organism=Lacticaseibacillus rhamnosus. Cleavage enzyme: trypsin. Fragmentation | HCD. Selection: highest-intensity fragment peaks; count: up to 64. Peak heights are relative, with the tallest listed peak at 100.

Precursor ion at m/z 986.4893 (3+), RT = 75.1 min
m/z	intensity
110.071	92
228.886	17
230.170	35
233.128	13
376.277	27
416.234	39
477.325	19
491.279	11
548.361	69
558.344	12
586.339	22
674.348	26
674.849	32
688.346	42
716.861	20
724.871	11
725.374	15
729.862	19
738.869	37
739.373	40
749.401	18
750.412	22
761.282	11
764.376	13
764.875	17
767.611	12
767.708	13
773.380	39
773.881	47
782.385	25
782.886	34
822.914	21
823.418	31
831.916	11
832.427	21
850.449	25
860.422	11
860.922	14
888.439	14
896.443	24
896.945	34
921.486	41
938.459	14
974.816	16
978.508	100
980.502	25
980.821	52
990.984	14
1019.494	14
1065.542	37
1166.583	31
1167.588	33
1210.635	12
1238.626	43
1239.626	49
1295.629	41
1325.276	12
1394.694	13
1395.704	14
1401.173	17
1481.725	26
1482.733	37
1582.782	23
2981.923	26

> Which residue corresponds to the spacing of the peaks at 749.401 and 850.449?
Gap 101.048: threonine (T), residue mass 101.048.

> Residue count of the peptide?
Length: 25 residues.

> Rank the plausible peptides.
[TMT6plex]-ADGIYTAGPYHTSVETSGGNSDATK[TMT6plex]
Certainty: secure, 99%

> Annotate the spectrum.
110.071 is imm. H | 230.170 is cleaved tag | 376.277 is y1 | 416.234 is b2 | 477.325 is y2 | 548.361 is y3 | 558.344 is a4 | 586.339 is b4 | 688.346 is b11++ | 729.862 is b12-H2O++ | 738.869 is b12++ | 739.373 is b12++ iso1 | 749.401 is b5 | 750.412 is y5 | 773.380 is b13-H2O++ | 773.881 is b13-H2O++ iso1 | 782.385 is b13++ | 782.886 is y14-H2O++ | 822.914 is b14-H2O++ | 823.418 is b14-H2O++ iso1 | 831.916 is b14++ | 850.449 is b6 | 860.422 is y15++ | 860.922 is y15++ iso1 | 896.443 is b15++ | 896.945 is b15++ iso1 | 921.486 is b7 | 978.508 is b8 | 980.821 is precursor-NH3+++ | 1065.542 is y9 | 1166.583 is y10 | 1167.588 is y10 iso1 | 1210.635 is a10 | 1238.626 is b10 | 1239.626 is b10 iso1 | 1295.629 is y11 | 1394.694 is y12 | 1395.704 is y12 iso1 | 1481.725 is y13 | 1482.733 is y13 iso1 | 1582.782 is y14

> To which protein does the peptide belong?
Lysozyme (H0N82_10055, A0A7Z9DRM1), residues 440 to 464 (not unique: other genes encoding it, 2).

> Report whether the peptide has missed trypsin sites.
It has none.